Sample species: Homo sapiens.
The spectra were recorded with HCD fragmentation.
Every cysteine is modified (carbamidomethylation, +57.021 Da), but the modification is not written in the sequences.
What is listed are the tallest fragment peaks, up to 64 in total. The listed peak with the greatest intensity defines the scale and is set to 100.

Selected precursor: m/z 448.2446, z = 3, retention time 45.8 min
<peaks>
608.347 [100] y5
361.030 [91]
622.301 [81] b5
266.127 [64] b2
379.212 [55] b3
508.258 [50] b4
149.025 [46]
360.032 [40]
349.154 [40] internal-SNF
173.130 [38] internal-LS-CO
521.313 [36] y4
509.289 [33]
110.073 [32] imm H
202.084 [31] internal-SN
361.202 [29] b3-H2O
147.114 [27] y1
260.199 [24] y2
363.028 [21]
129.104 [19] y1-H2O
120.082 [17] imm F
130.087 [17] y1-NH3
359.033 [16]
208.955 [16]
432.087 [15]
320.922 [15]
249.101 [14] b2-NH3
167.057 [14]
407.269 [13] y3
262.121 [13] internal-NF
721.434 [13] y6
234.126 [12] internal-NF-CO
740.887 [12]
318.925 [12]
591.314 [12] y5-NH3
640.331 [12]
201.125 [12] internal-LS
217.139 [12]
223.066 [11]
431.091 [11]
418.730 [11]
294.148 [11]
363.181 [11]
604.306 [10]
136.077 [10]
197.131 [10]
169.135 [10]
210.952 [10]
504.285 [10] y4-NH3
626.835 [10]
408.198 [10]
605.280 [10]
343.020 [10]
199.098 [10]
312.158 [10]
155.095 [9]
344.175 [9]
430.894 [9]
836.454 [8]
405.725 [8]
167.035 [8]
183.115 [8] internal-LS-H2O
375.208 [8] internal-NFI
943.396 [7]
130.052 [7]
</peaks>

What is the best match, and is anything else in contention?
#1 HQLENLSNFIK [99%]